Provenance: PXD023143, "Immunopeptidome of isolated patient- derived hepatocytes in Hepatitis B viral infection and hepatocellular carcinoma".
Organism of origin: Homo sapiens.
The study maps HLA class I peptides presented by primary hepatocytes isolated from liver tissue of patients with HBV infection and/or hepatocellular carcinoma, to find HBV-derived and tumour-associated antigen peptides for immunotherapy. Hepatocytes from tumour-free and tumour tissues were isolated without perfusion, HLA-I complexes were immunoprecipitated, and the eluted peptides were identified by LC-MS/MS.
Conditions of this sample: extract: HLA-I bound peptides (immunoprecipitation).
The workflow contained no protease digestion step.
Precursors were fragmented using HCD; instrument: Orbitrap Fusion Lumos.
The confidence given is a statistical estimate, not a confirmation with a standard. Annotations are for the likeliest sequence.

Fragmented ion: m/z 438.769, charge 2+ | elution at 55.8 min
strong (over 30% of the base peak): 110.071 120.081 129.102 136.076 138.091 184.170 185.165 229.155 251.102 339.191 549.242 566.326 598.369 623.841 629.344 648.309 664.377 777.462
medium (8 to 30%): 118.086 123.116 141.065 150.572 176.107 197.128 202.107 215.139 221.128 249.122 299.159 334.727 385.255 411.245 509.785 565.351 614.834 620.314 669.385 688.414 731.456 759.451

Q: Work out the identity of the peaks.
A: y1 +V = 118.086, y6 = 664.377, y7 +L = 777.462, b6 = 688.414, b7 +A = 759.451, a2 = 185.165, a7 = 731.456, imm Y = 136.076

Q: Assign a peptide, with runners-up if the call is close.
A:
* VLGRVYAV 99%

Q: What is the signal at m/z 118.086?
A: At m/z 118.086: y1, corresponding to the last residue (V), charge 1+.

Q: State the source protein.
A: Elongation factor-like GTPase 1 (EFL1, Q7Z2Z2), residues 995 to 1002.

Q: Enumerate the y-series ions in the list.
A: y1, y6 and y7.

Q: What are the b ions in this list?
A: b6 and b7.